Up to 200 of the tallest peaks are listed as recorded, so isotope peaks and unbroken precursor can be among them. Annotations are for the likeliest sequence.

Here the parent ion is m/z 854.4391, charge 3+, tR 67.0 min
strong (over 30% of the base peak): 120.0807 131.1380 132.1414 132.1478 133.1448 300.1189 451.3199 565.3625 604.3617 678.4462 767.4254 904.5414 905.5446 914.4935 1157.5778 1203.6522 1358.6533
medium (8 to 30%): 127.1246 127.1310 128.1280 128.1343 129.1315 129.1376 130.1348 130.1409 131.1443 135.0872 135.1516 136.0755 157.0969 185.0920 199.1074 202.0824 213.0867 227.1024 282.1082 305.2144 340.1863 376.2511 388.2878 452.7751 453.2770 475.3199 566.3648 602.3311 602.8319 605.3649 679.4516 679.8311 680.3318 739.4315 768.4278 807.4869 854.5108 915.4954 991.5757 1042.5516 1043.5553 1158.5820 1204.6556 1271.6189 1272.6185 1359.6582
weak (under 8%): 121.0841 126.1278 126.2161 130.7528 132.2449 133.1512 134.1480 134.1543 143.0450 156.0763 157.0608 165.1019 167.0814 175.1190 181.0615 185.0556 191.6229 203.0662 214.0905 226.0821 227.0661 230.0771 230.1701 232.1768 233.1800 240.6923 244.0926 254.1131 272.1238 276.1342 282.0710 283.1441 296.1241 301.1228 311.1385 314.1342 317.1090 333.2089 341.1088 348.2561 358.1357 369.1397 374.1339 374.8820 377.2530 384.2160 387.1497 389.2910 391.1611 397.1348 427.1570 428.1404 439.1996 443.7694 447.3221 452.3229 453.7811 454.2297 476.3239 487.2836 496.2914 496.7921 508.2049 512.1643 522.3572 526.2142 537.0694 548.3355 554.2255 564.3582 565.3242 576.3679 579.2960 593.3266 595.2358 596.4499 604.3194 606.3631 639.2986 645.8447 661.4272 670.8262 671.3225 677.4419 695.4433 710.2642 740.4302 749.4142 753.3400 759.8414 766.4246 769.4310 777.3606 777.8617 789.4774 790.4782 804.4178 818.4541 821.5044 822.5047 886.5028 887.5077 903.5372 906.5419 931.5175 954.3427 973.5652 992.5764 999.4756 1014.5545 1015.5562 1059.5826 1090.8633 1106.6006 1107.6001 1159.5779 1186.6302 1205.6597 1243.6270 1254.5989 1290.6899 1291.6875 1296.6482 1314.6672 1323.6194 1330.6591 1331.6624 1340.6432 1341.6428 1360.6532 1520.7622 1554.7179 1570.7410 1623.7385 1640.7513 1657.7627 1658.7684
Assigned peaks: y5 (904.5414) | b4 (767.4254) | y2 (565.3625) | b3 (604.3617) | reporter (132.1414) | reporter (133.1448) | y3 (678.4462) | y1 (451.3199) | b5 (914.4935) | immonium F (120.0807) | y8 (1203.6522) | reporter (132.1478) | internal-SPD (300.1189) | y5 iso1 (905.5446) | b9 (1358.6533) | reporter (131.1380) | b7 (1157.5778) | internal-PE (227.1024) | b6 (1042.5516) | y8 iso1 (1204.6556) | b4 iso1 (768.4278) | b1 (376.2511) | b8 (1271.6189) | b2 (475.3199) | b9 iso1 (1359.6582) | reporter (131.1443) | reporter (130.1409) | internal-PD (213.0867) | b5 iso1 (915.4954) | y8++ (602.3311) | y6 (991.5757) | y5++ (452.7751) | immonium Y (136.0755) | b3 iso1 (605.3649) | b6 iso1 (1043.5553) | y2 iso1 (566.3648) | reporter (129.1315) | intact tag (305.2144) | reporter (128.1343) | b8 iso1 (1272.6185) | internal-SP (185.0920) | reporter (130.1348) | b7 iso1 (1158.5820) | y4 (807.4869) | reporter (127.1246) | internal-PE-CO (199.1074) | reporter (129.1376) | a4 (739.4315) | reporter (127.1310) | internal-PEL (340.1863) | reporter (128.1280) | y8++ iso1 (602.8319) | internal-SPD-H2O (282.1082) | reporter (135.1516) | internal-NS (202.0824) | y3 iso1 (679.4516) | y5++ iso1 (453.2770) | internal-SP-CO (157.0969) | b9-H2O (1340.6432) | internal-SPE (314.1342) | b9-H2O iso1 (1341.6428) | y5-NH3 (887.5077) | y6 iso1 (992.5764) | a9 iso1 (1331.6624) | y7 (1106.6006) | internal-DNS (317.1090) | internal-FQ (276.1342) | a5 (886.5028) | y6++ (496.2914) | internal-QD (244.0926) | internal-SPE-H2O (296.1241) | a1 (348.2561) | internal-PDSPE (526.2142) | y2-NH3 (548.3355) | b12 iso1 (1658.7684) | a6 (1014.5545) | y1 iso1 (452.3229) | internal-FQD (391.1611) | reporter (126.1278) | a9 (1330.6591) | reporter (133.1512) | b12 (1657.7627) | reporter (134.1543) | y8-NH3 (1186.6302) | y4-H2O (789.4774) | internal-DS (203.0662) | reporter (134.1480) | b11 (1570.7410) | internal-PDSPEL (639.2986) | b2 iso1 (476.3239) | a4 iso1 (740.4302) | y6-H2O++ (487.2836) | a3 (576.3679) | immonium F iso1 (121.0841) | y7 iso1 (1107.6001) | internal-SPD iso1 (301.1228) | b4-H2O (749.4142) | internal-YF (311.1385) | b4 iso2 (769.4310) | y9++ (645.8447) | y8 iso2 (1205.6597) | a6 iso1 (1015.5562) | internal-PELN (454.2297) | b1 iso1 (377.2530) | b12-NH3 (1640.7513) | y5 iso2 (906.5419) | internal-DN (230.0771) | a8 (1243.6270) | y6++ iso1 (496.7921) | b9 iso2 (1360.6532) | internal-PD iso1 (214.0905) | internal-YF-CO (283.1441) | internal-QDN (358.1357) | y9 (1290.6899) | y8-H2O++ (593.3266) | y5++ iso2 (453.7811) | internal-DS-H2O (185.0556) | internal-SPDS (387.1497) | b7 iso2 (1159.5779) | y4-H2O iso1 (790.4782) | internal-SP-H2O (167.0814) | y5-H2O++ (443.7694) | b8-NH3 (1254.5989) | internal-YFQD (554.2255) | b3 iso2 (606.3631) | a2 (447.3221) | y9 iso1 (1291.6875) | internal-YFQ (439.1996) | y6-H2O (973.5652)
Possible sequences:
- (tmtpro)-AVEYFQDNSPDSPELNK(tmtpro) (0.99)
Formula: C101[13C]14H175N23[15N]4O38 | Calculated monoisotopic mass: 2560.2942 Da | Precursor error: +0.5 ppm | Intensity explained: 87% | Bonds covered: 16 of 16 | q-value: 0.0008 | Precursor neutral mass: 2560.295 Da | Order not shown by the fragments: none

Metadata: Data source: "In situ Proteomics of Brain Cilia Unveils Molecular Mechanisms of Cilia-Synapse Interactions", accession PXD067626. Species of origin: Mus musculus. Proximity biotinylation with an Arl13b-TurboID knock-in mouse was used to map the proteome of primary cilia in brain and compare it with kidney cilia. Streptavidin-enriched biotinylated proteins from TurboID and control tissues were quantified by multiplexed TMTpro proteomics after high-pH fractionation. Experimental condition: extract: streptavidin-enriched biotinylated proteins; fraction: fraction 3. The protein sample was treated with trypsin for digestion. These are HCD spectra.